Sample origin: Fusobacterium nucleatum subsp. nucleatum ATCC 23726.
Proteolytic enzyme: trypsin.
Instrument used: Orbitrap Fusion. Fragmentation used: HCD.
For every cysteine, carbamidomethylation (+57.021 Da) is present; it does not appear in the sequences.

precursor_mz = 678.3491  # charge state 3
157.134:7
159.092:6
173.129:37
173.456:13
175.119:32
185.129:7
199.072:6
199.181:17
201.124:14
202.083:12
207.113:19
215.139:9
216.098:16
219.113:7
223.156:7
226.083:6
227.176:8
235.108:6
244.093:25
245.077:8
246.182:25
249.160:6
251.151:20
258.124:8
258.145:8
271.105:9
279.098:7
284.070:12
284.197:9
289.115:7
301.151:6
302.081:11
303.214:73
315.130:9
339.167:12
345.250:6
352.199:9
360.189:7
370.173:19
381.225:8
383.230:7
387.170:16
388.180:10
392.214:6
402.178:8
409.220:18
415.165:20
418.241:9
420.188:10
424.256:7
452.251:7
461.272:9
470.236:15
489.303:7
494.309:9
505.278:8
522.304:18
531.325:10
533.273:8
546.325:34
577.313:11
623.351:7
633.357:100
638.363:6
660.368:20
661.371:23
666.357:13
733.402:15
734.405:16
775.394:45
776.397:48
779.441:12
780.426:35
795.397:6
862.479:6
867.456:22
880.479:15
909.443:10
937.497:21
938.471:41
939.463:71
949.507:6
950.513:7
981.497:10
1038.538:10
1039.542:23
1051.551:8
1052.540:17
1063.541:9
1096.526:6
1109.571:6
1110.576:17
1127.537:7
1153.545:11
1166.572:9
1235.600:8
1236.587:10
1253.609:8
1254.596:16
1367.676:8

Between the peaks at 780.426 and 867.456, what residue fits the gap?
Difference 87.030, in line with serine (S) (residue mass 87.032).

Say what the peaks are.
y2 at 246.182; y3 at 345.250; y3(2+) at 173.129; y5 at 489.303; y6 at 546.325; y7 at 633.357; y8 at 780.426; y9 at 867.456; y10 at 981.497; y11 at 1096.526; y12 at 1153.545; y13 at 1254.596; y14 at 1367.676; b3 at 258.145; b7 at 666.357; b8 at 779.441; b9 at 880.479; b11 at 1052.540; b12 at 1166.572; b13 at 1253.609; b9-H2O at 862.479; b13-H2O at 1235.600; b13-NH3 at 1236.587; a7 at 638.363; internal SGG at 202.083; internal SGGS at 289.115; internal GGSV at 301.151; internal TLH at 352.199; internal GTLH at 409.220

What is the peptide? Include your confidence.
SGLGTLHLTGN[Deamidated]NSFSGGSVVK
Probability correct: 0.95
Competing matches: SGLGTLHLTGNN[Deamidated]SFSGGSVVK (0.05)

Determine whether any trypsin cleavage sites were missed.
The peptide contains none.

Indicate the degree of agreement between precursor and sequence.
That is an error of +1.4 ppm, since the calculated m/z is 678.3481.

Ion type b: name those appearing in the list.
b3, b7, b8, b9, b11, b12 and b13.

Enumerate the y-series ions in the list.
y2, y3, y5, y6, y7, y8, y9, y10, y11, y12, y13 and y14.